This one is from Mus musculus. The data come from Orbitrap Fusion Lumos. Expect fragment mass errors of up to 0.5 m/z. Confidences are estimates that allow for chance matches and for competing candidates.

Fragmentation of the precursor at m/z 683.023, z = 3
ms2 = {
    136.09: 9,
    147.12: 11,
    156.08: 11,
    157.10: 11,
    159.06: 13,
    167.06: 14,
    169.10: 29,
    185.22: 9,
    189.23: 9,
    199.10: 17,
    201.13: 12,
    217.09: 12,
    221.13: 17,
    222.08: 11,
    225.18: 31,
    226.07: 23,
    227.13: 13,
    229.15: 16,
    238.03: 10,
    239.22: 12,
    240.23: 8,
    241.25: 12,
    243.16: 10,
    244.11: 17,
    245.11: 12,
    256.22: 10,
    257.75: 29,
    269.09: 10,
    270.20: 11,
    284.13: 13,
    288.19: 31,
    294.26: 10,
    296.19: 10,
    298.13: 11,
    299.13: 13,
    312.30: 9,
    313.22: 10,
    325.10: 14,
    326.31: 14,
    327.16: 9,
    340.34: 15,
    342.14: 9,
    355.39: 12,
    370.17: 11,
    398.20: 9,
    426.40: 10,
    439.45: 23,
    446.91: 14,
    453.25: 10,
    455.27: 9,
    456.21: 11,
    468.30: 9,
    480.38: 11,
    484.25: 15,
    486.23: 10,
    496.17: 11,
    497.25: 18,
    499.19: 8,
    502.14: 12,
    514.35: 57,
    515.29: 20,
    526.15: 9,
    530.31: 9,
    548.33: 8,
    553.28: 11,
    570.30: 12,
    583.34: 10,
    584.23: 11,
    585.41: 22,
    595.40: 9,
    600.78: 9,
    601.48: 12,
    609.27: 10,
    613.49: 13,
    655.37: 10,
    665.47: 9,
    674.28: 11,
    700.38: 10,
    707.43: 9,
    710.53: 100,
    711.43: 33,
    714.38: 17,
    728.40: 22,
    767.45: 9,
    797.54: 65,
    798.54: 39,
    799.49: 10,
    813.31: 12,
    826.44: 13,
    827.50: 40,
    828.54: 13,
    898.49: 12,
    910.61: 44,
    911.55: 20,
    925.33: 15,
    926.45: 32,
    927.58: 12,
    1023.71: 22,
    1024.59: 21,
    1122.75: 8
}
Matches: {"LLGS(+79.97)MDEVVLLSPVPELR": "99%"}
Molecular formula: C88H152N21O30PS; Share of listed intensity explained: 37%; Protein match: Anaphase-promoting complex subunit 1 (Anapc1, P53995); Order taken from the database: L1-E7, P15-E16, L17-R18
Fragment ions: 710.53 (y(6)+), 797.54 (y(7)+), 514.35 (y(4)+), 910.61 (y(8)+), 827.50 (b(8)-H3PO4+), 798.54 (y(7)+ 13C), 711.43 (y(6)+ 13C), 926.45 (b(9)-H3PO4+), 288.19 (y(2)+), 728.40 (b(7)-H3PO4+), 1023.71 (y(9)+), 911.55 (y(8)+ 13C), 515.29 (y(4)+ 13C), 828.54 (b(8)-H3PO4+ 13C), 613.49 (y(5)+), 826.44 (b(7)+), 927.58 (b(9)-H3PO4+ 13C), 595.40 (y(5)-H2O+), 1122.75 (y(10)+)